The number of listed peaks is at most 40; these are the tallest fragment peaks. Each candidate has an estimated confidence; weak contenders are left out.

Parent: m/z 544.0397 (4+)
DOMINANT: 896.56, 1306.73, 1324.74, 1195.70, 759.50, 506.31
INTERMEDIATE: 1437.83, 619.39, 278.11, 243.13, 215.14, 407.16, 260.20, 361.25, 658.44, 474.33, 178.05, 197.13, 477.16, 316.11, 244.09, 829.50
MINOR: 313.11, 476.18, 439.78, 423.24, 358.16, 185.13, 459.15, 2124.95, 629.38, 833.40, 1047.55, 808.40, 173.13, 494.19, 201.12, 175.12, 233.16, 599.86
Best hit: YNESLELEDAIHTAILTLK
Match probability: 99%
Elemental formula: C97H157N23O33
Monoisotopic mass: 2172.1314 Da
Precursor mass error: -0.8 ppm
Share of listed intensity explained: 79%
Bonds covered: 12 of 18
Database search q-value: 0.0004
Order not shown by the fragments: Y1-N2, L5-E6, D9-I11, A14-I15, L18-K19
Ion assignments: y8+ = 896.56 | y12-H2O+ = 1306.73 | y12+ = 1324.74 | y11+ = 1195.70 | y7+ = 759.50 | y13+ = 1437.83 | b2+ = 278.11 | internal LE = 243.13 | internal LT = 215.14 | b3+ = 407.16 | y2+ = 260.20 | y3+ = 361.25 | y6+ = 658.44 | y4+ = 474.33 | internal LT-H2O = 197.13 | b4-NH3+ = 477.16 | internal EDA = 316.11 | internal NE = 244.09 | b4-H2O+ = 476.18 | y8-H2O++ = 439.78 | internal AIHT = 423.24 | internal LED = 358.16 | internal AI = 185.13 | internal SL-CO = 173.13 | b4+ = 494.19 | internal SL = 201.12

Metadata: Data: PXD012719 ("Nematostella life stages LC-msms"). Origin (species): Nematostella vectensis. Enzyme: trypsin. The instrument in this experiment was Q Exactive. Fragment peaks have been charge-reduced to 1+ wherever their charge could be determined.